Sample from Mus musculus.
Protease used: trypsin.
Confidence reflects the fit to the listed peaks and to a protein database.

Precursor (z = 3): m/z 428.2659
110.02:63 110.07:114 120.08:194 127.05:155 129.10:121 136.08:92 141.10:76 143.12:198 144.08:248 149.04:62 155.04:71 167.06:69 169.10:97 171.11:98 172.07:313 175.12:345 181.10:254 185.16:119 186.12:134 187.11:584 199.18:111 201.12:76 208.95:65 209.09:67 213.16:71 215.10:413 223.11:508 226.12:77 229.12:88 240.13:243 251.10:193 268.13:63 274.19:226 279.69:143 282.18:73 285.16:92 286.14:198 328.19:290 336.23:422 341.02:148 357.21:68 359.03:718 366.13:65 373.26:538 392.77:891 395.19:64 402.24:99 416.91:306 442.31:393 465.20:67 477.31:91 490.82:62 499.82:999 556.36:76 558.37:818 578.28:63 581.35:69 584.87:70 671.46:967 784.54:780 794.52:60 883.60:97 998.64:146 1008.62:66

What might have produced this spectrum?
NGLDVLLK(+57.02)VVR (prob. 0.90)

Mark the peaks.
int. GL-CO: 143.12
a2: 144.08
b2-NH3: 155.04
int. GL: 171.11
b2: 172.07
y1: 175.12
int. VL-CO: 185.16
int. DV-CO: 187.11
int. LD-CO: 201.12
int. VL: 213.16
int. DV: 215.10
int. LD: 229.12
b3-NH3: 268.13
y2: 274.19
y4²⁺: 279.69
b3: 285.16
int. GLD: 286.14
int. LDV: 328.19
y5²⁺: 336.23
y3: 373.26
y6²⁺: 392.77
y7²⁺: 442.31
y8-H2O²⁺: 490.82
y8²⁺: 499.82
y9²⁺: 556.36
y4: 558.37
y10²⁺: 584.87
y5: 671.46
y6: 784.54
y8: 998.64

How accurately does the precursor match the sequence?
The calculated m/z comes out at 428.2662, for an error of -0.8 ppm.